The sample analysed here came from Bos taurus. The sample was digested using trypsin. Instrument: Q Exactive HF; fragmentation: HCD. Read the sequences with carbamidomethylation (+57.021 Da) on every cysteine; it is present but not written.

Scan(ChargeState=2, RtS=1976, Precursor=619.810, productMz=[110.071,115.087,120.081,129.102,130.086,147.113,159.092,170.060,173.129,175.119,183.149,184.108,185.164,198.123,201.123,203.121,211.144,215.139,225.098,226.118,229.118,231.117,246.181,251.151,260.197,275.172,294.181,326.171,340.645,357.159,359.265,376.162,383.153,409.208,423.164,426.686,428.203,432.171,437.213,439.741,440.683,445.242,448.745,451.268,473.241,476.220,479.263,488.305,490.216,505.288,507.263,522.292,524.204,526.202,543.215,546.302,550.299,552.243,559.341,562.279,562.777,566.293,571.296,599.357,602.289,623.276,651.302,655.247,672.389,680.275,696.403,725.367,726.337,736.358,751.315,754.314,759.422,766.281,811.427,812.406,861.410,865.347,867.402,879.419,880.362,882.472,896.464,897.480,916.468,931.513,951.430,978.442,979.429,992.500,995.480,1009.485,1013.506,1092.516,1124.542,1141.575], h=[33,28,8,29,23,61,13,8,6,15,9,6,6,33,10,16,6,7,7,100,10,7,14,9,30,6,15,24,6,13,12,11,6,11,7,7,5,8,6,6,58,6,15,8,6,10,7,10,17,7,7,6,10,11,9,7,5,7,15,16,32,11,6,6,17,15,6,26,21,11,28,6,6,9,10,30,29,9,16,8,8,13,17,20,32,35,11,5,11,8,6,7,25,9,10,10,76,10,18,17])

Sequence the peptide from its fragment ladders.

Neutral mass 1237.605 Da (precursor m/z 619.810, 2+).

y series, C-terminal end first, starting from the mass of water plus a proton (19.018):
y1 147.113: +128.095 = K
y2 260.197: +113.084 = L/I
y3 359.265: +99.068 = V
y4 488.305: +129.040 = E
y5 559.341: +71.036 = A
y6 696.403: +137.062 = H
y7 811.427: +115.024 = D
y8 882.472: +71.045 = A
y9 1013.506: +131.034 = M
y10 1141.575: +128.069 = Q
Difference between MH+ and the last y ion: 97.04 = P

b-ion series, N-terminus onward, starting at 1.007 (a proton):
b2 226.118: +225.111 = a gap that fits P + Q (order open)
b3 357.159: +131.041 = M
b4 428.203: +71.044 = A
b5 543.215: +115.012 = D
b6 680.275: +137.060 = H
b7 751.315: +71.040 = A
b8 880.362: +129.047 = E
b9 979.429: +99.067 = V
b10 1092.516: +113.087 = L/I
Step from the final b ion to the whole peptide (MH+ - H2O): 128.09 = K

The sequence assigned to this spectrum is PQMADHAEVLK, and its computed mass is 1237.613 Da. Caveat: nothing in these steps tells L from I.

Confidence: 0.99
Explained peaks: 226.118 -> b_2, 1013.506 -> y_9, 147.113 -> y_1, 440.683 -> b_8++, 882.472 -> y_8, 198.123 -> a_2, 110.071 -> imm H, 880.362 -> b_8, 562.777 -> y_10-NH3++, 260.197 -> y_2, 129.102 -> y_1-H2O, 696.403 -> y_6, 979.429 -> b_9, 130.086 -> y_1-NH3, 1124.542 -> y_10-NH3, 1141.575 -> y_10, 490.216 -> b_9++, 562.279 -> y_10-H2O++, 811.427 -> y_7, 559.341 -> y_5, 357.159 -> b_3, 359.265 -> y_3, 526.202 -> b_5-NH3, 680.275 -> b_6, 376.162 -> b_7++, 751.315 -> b_7, 488.305 -> y_4, 229.118 -> int. EV, 201.123 -> int. EV-CO, 995.480 -> y_9-H2O, 1092.516 -> b_10, 543.215 -> b_5, 432.171 -> b_8-NH3++, 507.263 -> y_9++, 571.296 -> y_10++, 951.430 -> a_9, 340.645 -> b_6++, 437.213 -> int. HAEV, 428.203 -> b_4